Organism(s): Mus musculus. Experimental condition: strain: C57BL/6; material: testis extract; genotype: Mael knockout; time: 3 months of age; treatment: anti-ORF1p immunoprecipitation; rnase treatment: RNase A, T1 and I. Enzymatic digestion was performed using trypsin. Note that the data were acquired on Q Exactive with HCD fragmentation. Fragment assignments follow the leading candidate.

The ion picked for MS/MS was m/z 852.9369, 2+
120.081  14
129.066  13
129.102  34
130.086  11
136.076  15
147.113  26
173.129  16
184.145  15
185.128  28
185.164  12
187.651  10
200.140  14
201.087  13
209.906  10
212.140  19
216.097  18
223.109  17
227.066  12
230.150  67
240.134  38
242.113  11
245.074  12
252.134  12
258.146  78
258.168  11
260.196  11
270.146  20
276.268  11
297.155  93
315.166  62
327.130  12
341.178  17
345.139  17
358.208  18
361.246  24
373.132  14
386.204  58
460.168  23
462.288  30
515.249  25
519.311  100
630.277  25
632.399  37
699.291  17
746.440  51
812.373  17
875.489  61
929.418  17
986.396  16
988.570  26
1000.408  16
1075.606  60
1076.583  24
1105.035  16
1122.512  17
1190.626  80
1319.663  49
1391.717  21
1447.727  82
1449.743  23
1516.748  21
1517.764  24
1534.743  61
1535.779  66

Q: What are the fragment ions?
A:
| m/z | ion |
|---|---|
| 519.311 | y5 |
| 297.155 | b3-H2O |
| 1447.727 | y14 |
| 1190.626 | y11 |
| 258.146 | b2 |
| 230.150 | a2 |
| 315.166 | b3 |
| 1534.743 | y15 |
| 875.489 | y8 |
| 1075.606 | y10 |
| 386.204 | b4 |
| 746.440 | y7 |
| 1319.663 | y12 |
| 240.134 | b2-H2O |
| 632.399 | y6 |
| 129.102 | y1-H2O |
| 462.288 | y4 |
| 988.570 | y9 |
| 147.113 | y1 |
| 630.277 | b6 |
| 515.249 | b5 |
| 361.246 | y3 |
| 1517.764 | y15-H2O isotope |
| 1516.748 | y15-H2O |
| 358.208 | a4 |
| 216.097 | internal-SGA |
| 699.291 | b7-H2O |
| 345.139 | internal-SGAE |
| 812.373 | b8-H2O |
| 201.087 | internal-AE |
| 129.066 | internal-GA |
| 227.066 | internal-ED-H2O |
| 245.074 | internal-ED |
| 130.086 | y1-NH3 |
| 260.196 | y2 |

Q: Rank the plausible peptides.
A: [Carbamidomethyl]-ISGAEDSIENIGTTIK (fairly high)